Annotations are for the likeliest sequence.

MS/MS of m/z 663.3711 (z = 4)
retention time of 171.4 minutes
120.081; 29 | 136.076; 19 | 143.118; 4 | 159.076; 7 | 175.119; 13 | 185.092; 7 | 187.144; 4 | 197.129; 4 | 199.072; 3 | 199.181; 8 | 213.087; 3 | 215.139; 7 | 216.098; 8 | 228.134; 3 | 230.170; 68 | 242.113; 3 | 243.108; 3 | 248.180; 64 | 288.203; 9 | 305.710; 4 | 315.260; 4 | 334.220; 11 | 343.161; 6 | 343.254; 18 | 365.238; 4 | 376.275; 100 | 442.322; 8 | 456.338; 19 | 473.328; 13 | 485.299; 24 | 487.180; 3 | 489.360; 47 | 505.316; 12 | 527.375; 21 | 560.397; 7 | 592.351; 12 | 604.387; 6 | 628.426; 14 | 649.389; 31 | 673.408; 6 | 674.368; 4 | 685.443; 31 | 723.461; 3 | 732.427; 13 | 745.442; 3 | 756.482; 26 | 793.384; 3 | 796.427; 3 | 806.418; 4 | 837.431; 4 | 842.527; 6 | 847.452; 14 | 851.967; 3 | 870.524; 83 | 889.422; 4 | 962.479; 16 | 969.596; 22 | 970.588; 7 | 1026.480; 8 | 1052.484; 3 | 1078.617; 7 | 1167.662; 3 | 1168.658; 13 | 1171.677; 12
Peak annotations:
y1 +K(+229.16) 376.275
y2 +L 489.360
y3 +C(+57.02) 649.389
y4 +M(+15.99) 796.427
y6 +DD 1026.480
b1 +(+229.16)-I 343.254
b2 +L 456.338
b3 +A 527.375
b4 +T 628.426
b5 +G 685.443
b6 +A 756.482
b7 +N 870.524
b8 +V 969.596
y4-CH4SO 732.427
y5-CH4SO 847.452
y6-CH4SO 962.479
a1 315.260
a7 842.527
internal TG 159.076
internal LT-CO 187.144
internal LT-H2O 197.129
internal LT 215.139
internal TGG 216.098
internal GGI 228.134
internal GAN 243.108
internal GGID 343.161
whole tag 230.170
Peptide call: (+229.16)-ILATGANVILTTGGIDDM(+15.99)C(+57.02)LK(+229.16) (prob. 99%)
PTMs: a TMT 6/10/11-plex tag on the N-terminus, oxidation on M18, carbamidomethylation on C19 and a TMT 6/10/11-plex tag on K21; Molecular formula: C109[13C]8H202N26[15N]2O36S2; Precursor error: +2.5 ppm; Intensity explained: 63%; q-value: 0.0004; Organism: Homo sapiens; Order taken from the database: I9-I15

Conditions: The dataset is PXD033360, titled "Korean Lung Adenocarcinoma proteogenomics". Taxonomy: Homo sapiens. Conditions of this sample: material: lung tissue; clinical group: never-smoker lung adenocarcinoma without EGFR or ALK alteration; extract: tryptic peptides, high-pH reversed-phase fraction, global proteome; fraction: 17. Enzyme: trypsin. Mass spectrometer: Q Exactive. Fragmentation method: HCD.